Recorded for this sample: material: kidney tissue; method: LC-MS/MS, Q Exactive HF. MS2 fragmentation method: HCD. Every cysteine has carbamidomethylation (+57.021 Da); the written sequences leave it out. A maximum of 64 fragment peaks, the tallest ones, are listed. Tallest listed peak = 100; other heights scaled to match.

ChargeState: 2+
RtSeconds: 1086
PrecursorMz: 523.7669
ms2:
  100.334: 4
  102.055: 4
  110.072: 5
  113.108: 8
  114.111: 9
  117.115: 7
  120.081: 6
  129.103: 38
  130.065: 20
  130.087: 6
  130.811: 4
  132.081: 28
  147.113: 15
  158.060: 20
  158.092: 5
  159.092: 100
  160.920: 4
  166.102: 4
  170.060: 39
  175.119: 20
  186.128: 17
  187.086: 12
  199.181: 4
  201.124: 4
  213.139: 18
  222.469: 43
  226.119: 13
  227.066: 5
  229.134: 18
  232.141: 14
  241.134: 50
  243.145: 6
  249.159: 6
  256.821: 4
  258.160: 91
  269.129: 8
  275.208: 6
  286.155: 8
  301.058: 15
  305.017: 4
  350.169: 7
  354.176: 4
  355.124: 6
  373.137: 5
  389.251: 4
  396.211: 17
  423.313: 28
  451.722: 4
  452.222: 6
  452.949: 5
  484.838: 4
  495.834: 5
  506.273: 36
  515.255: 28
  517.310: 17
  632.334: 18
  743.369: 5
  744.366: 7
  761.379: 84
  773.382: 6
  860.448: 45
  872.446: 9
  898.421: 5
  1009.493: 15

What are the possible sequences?
1) WVEDQNKK (prob. 99%)

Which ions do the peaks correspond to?
y1 147.113, y2 275.208, y3 389.251, y4 517.310, y5 632.334, y6 761.379, y7 860.448, b2 286.155, y1-H2O 129.103, y1-NH3 130.087, y6-H2O 743.369, a2 258.160, precursor-NH3++ 515.255, internal-NK 243.145, internal-EDQ-H2O 355.124, internal-EDQ 373.137, imm. E 102.055, imm. W 159.092

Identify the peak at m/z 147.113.
The ion observed at m/z 147.113 is y1. It represents the last residue (K), charge 1+.

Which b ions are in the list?
b2.

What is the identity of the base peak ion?
m/z 159.092 is labelled imm. W, which refers to the immonium ion of tryptophan.